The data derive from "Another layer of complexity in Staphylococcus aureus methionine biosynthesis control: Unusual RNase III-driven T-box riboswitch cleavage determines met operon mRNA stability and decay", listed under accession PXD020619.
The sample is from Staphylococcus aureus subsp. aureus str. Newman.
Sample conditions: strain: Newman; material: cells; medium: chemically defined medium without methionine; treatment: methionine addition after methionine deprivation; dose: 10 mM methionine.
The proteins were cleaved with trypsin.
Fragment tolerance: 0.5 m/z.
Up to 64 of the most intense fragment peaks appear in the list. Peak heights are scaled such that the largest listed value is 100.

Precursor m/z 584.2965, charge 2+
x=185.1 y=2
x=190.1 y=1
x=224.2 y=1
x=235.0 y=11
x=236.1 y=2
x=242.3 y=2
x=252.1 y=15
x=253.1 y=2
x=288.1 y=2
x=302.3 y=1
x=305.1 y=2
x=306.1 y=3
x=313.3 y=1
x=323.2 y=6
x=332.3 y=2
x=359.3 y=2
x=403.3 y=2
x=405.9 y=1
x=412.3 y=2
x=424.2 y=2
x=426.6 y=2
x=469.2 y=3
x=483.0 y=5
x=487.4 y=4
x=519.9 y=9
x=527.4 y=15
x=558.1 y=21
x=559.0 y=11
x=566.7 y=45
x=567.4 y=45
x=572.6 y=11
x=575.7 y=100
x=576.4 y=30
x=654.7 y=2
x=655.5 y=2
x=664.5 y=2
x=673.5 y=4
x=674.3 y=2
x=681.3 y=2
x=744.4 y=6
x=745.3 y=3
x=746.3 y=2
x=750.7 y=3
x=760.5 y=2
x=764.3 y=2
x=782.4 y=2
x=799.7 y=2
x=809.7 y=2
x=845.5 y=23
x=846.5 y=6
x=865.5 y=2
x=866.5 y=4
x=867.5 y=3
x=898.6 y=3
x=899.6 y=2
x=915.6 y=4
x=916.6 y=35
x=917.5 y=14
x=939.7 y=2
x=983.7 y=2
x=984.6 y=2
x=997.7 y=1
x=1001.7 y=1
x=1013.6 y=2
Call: NHATAWQGFK(+8) 90%
Calculated mass: 1166.5712 Da
Precursor error: +6.2 ppm
Cleavages seen: 8 of 9
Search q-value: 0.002
Species: Staphylococcus aureus
Stretches of unproven order: Q7-G8
Annotated peaks: 235.0 b2-NH3, 252.1 b2, 306.1 b3-NH3, 323.2 b3, 424.2 b4, 487.4 y4, 527.4 y9++, 575.7 precursor-H2O++, 673.5 y5, 674.3 y5 M+1, 681.3 b6, 744.4 y6, 745.3 y6 M+1, 845.5 y7, 846.5 y7 M+1, 866.5 b8, 867.5 b8 M+1, 898.6 y8-H2O, 916.6 y8, 917.5 y8 M+1, 1013.6 b9